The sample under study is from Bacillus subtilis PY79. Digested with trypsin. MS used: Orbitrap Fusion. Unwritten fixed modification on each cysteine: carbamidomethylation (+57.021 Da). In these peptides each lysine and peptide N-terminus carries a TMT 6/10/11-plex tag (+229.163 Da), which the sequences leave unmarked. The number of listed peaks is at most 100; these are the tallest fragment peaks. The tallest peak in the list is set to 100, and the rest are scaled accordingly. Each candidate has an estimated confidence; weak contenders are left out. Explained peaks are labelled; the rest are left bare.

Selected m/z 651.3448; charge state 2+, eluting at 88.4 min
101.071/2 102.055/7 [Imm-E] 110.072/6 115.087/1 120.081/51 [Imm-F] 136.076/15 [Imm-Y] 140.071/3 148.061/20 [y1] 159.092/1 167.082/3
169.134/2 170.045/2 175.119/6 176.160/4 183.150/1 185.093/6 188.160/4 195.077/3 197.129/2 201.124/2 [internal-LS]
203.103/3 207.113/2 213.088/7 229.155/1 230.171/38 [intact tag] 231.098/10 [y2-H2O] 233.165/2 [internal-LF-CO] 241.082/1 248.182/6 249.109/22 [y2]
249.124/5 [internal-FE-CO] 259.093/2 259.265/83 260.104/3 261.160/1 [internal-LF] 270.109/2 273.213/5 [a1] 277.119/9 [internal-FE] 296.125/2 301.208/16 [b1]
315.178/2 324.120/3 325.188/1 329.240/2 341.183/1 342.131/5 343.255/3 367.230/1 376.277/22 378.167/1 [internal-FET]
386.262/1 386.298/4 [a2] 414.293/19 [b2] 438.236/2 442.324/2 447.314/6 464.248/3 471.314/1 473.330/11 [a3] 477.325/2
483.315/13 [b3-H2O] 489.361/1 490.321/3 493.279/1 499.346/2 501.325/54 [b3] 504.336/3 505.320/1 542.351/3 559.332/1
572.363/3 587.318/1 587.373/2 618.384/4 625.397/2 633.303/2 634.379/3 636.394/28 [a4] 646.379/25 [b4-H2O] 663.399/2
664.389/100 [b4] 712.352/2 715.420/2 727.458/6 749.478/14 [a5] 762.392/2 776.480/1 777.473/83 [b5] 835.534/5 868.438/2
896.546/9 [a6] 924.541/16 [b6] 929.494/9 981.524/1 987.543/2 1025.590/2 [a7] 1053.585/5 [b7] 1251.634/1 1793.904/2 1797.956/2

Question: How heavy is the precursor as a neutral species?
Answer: 1300.675 Da, calculated as (m/z − 1.00728) × 2.

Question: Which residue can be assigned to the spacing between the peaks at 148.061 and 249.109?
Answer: The residue mass of threonine (T) is 101.048, which matches the gap of 101.048.

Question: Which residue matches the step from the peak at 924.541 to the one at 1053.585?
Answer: The peaks are 129.044 apart, matching glutamate (E) with residue mass 129.043.

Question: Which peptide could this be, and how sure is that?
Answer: ALSYLFETE, probability 0.99

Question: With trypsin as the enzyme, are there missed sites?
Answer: Count: 0.

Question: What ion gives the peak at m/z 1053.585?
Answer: That peak, m/z 1053.585, is b7: the first 7 residues (ALSYLFE), charge 1+.

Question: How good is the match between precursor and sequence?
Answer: m/z calculated: 651.3450. Resulting error: -0.3 ppm.